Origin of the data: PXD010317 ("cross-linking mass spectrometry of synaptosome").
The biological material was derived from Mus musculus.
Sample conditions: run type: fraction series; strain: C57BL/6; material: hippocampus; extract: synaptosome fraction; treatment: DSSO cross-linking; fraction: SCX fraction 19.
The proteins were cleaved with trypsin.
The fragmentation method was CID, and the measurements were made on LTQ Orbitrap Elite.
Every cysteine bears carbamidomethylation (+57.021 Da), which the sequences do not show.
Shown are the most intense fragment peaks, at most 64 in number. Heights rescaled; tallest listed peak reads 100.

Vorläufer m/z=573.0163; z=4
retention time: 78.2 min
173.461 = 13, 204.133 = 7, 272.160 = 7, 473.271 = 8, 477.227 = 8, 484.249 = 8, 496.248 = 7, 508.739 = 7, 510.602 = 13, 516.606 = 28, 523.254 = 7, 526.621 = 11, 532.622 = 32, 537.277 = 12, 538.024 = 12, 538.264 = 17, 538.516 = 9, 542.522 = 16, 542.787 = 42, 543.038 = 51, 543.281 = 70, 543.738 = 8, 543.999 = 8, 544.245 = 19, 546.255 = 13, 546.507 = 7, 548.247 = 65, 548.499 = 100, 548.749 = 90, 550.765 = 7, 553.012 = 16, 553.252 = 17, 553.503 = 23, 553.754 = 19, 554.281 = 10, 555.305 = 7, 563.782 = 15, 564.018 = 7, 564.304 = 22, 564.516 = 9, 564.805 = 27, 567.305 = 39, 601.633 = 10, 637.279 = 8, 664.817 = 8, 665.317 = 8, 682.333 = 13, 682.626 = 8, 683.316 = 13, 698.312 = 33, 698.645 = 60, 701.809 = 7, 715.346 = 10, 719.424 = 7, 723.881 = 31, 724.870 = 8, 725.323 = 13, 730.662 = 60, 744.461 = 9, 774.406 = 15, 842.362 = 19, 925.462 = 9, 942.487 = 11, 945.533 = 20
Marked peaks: 496.25 (y4), 682.33 (y5 +W), 842.36 (y6 +C), 637.28 (y10 2+), 701.81 (y11 2+ +E), 698.31 (y16 3+), 730.66 (y17 3+ +P), 548.25 (y17 4+), 523.25 (b4), 508.74 (b8 2+), 682.63 (b16 3+), 665.32 (y5-NH3), 550.77 (b9-NH3 2+), 664.82 (b11-H2O 2+), 715.35 (b12-H2O 2+), 548.50 (y17 4+ M+1), 548.75 (y17 4+ M+2), 698.65 (y16 3+ M+1)
Putative peptide: VPYYINHETQTTCWDHPK [0.99]
Modifications: only the fixed ones
Formula: C103H145N27O31S
Cleavages seen: 9 of 17
From protein: Dystrophin (Dmd, P11531)
Organism: Mus musculus